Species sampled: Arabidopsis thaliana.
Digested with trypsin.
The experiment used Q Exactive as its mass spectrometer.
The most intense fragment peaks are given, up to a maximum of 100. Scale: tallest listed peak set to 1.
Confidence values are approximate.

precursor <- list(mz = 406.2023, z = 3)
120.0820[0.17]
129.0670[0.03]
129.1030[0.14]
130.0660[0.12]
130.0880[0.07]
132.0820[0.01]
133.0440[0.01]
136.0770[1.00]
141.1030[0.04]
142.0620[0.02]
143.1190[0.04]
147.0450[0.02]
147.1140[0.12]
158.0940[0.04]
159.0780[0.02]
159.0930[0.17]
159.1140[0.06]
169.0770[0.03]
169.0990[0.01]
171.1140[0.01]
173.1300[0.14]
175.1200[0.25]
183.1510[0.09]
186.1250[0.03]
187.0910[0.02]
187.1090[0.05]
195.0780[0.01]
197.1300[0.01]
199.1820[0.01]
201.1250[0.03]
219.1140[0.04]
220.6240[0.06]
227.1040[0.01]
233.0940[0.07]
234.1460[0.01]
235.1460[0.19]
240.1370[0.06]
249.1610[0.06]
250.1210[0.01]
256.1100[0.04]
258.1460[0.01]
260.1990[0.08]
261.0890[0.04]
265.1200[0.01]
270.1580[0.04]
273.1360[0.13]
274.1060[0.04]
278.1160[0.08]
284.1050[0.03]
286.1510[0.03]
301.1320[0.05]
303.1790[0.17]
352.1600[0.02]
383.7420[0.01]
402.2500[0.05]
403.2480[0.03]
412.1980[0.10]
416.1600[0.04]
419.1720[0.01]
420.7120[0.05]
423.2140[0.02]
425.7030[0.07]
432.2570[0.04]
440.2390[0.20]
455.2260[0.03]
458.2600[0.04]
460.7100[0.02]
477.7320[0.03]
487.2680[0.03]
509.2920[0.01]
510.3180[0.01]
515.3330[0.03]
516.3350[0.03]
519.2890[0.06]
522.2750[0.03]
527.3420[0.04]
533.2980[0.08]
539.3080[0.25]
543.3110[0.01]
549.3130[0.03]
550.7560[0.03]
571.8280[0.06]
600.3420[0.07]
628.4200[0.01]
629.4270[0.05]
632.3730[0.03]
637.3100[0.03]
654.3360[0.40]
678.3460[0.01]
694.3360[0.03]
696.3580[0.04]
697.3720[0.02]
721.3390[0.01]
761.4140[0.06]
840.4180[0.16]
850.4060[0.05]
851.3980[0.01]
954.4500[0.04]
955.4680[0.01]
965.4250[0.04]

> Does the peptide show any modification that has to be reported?
No, nothing to report.

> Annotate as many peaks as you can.
ion	m/z
Y immonium	136.0770
y5	654.3360
y1	175.1200
y4	539.3080
y3	440.2390
a2	235.1460
y2	303.1790
W immonium	159.0930
y6	840.4180
int NW-CO	273.1360
y6-NH3^2	412.1980
int YN	278.1160
y3^2	220.6240
y6^2	420.7120
int NW	301.1320
y4^2	270.1580
y1-NH3	158.0940
int NWD	416.1600
y5-NH3	637.3100
y7^2	477.7320
y8-NH3^2	550.7560
y2-NH3	286.1510
y3-NH3	423.2140
int YN-CO	250.1210

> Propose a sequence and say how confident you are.
VYNWDVHQR
Match confidence: confident, 99%

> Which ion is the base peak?
Ion: Y immonium. m/z: 136.0770. Corresponds to the immonium ion of tyrosine.

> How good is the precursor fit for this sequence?
theoretical_mz=406.2001; error=+5.4 ppm.